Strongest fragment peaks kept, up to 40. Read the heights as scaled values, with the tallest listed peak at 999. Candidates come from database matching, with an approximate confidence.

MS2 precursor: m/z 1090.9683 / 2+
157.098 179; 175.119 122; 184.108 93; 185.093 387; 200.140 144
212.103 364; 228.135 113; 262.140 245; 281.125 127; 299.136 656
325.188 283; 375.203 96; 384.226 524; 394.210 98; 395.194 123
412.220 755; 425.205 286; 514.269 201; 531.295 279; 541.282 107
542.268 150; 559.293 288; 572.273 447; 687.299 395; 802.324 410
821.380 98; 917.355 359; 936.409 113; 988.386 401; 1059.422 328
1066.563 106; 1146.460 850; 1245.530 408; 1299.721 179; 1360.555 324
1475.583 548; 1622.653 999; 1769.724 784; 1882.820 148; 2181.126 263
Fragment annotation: 262.140 -> y2 | 425.205 -> y3 | 572.273 -> y4 | 687.299 -> y5 | 802.324 -> y6 | 917.355 -> y7 | 988.386 -> y8 | 1059.422 -> y9 | 1146.460 -> y10 | 1245.530 -> y11 | 1360.555 -> y12 | 1475.583 -> y13 | 1622.653 -> y14 | 1769.724 -> y15 | 1882.820 -> y16 | 185.093 -> b2 | 299.136 -> b3 | 412.220 -> b4 | 559.293 -> b5 | 821.380 -> b7 | 936.409 -> b8 | 281.125 -> b3-H2O | 394.210 -> b4-H2O | 395.194 -> b4-NH3 | 541.282 -> b5-H2O | 542.268 -> b5-NH3 | 157.098 -> a2 | 384.226 -> a4 | 531.295 -> a5 | 184.108 -> int. PN-CO | 200.140 -> int. NL-CO | 212.103 -> int. PN | 228.135 -> int. NL | 325.188 -> int. PNL | 375.203 -> int. NLF
Top candidate: SPNLFFDDVSAADDDFYDK
Probability: 99%
Mods: none
Bond coverage: 16 of 18
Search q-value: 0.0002
Protein's organism: Streptomyces rimosus
Measured neutral mass: 2179.922 Da
Order not fixed by the main ion series: S1-P2, D18-K19

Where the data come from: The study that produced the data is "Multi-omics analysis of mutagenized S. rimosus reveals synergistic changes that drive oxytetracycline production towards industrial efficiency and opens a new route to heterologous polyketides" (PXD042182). Origin (species): Streptomyces rimosus subsp. rimosus. Experimental condition: material: cells. The protein sample was treated with trypsin for digestion. The spectra were recorded on Q Exactive HF. Fragments with a clear isotope pattern were recalculated as singly charged ions.